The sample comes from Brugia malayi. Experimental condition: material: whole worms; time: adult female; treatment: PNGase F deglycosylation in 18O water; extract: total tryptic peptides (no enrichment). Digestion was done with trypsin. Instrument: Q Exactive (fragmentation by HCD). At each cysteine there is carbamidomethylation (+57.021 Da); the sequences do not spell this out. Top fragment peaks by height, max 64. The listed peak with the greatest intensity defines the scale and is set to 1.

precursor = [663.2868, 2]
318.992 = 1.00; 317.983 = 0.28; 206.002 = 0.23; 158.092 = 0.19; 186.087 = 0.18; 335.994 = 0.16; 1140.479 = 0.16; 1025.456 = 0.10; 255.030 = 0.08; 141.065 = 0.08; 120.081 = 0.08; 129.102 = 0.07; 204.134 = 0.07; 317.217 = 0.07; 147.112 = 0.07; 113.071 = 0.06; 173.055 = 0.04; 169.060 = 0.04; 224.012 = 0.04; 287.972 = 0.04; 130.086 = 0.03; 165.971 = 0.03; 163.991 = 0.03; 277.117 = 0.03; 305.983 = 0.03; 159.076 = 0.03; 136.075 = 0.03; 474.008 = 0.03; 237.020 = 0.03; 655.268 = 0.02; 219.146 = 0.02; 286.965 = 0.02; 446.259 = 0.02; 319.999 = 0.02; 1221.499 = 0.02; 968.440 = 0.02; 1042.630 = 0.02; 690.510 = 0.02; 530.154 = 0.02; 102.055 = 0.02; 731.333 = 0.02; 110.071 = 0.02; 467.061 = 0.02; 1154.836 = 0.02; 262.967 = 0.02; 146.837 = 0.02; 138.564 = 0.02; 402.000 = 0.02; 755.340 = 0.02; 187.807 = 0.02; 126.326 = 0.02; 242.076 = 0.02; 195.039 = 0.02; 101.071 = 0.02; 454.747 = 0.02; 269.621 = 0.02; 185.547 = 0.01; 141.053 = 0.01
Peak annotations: 102.055 = immonium E | 120.081 = immonium F | 129.102 = y1-H2O | 130.086 = y1-NH3 | 147.112 = y1 | 158.092 = a2 | 169.060 = b2-NH3 | 186.087 = b2 | 204.134 = y2 | 317.217 = y3 | 446.259 = y4 | 968.440 = y8 | 1025.456 = y9 | 1140.479 = y10
Putative peptide: NADGDEMFELGK
How sure: 99%
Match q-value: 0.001 | Neutral mass: 1324.559 Da